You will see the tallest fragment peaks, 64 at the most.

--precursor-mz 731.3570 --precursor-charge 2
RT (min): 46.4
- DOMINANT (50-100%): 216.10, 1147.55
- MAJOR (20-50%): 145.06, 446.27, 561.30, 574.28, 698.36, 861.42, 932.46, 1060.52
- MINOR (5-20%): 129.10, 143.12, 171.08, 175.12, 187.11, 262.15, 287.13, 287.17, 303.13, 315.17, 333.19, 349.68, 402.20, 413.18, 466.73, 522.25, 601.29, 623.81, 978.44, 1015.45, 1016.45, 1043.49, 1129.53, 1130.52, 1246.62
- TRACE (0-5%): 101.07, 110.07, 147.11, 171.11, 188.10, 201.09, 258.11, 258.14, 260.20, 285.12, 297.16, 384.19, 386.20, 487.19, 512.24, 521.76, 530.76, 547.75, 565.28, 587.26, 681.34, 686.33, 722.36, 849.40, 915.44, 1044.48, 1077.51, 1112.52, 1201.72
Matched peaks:
| m/z | ion |
|---|---|
| 175.12 | y(1) +R |
| 262.15 | y(2) +S |
| 333.19 | y(3) +A |
| 446.27 | y(4) +L |
| 561.30 | y(5) +D |
| 698.36 | y(6) +H |
| 861.42 | y(7) +Y |
| 932.46 | y(8) +A |
| 466.73 | y(8)++ |
| 1060.52 | y(9) +Q |
| 530.76 | y(9)++ |
| 1147.55 | y(10) +S |
| 574.28 | y(10)++ |
| 1246.62 | y(11) +V |
| 623.81 | y(11)++ |
| 145.06 | b(2) +SG |
| 216.10 | b(3) +A |
| 315.17 | b(4) +V |
| 402.20 | b(5) +S |
| 601.29 | b(7) +QA |
| 1016.45 | b(10) +YHD |
| 1129.53 | b(11) +L |
| 681.34 | y(6)-NH3 |
| 915.44 | y(8)-NH3 |
| 1043.49 | y(9)-NH3 |
| 521.76 | y(9)-H2O++ |
| 522.25 | y(9)-NH3++ |
| 1130.52 | y(10)-NH3 |
| 297.16 | b(4)-H2O |
| 384.19 | b(5)-H2O |
| 512.24 | b(6)-H2O |
| 188.10 | a(3) |
| 287.17 | a(4) |
| 722.36 | p-H2O++ |
| 143.12 | internal-AV-CO |
| 171.11 | internal-AV |
| 187.11 | internal-VS |
| 258.14 | internal-AVS |
| 287.13 | internal-SQA |
| 386.20 | internal-AVSQ |
| 487.19 | internal-AYHD |
| 101.07 | imm Q |
| 110.07 | imm H |
Potential peptides:
1) SGAVSQAYHDLASR (firm, 99%)
Modified residues: none; Calculated mass: 1460.7008 Da; Intensity explained: 86%; Bond coverage: 12 of 13; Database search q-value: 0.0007; Observed mass: 1460.699 Da

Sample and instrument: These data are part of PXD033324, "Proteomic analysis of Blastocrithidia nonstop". Sample conditions: organism: Blastocrithidia nonstop; strain: p57; material: cells; extract: tryptic peptides (FASP). The digest was prepared with trypsin. Instrument: LTQ Orbitrap Elite, HCD.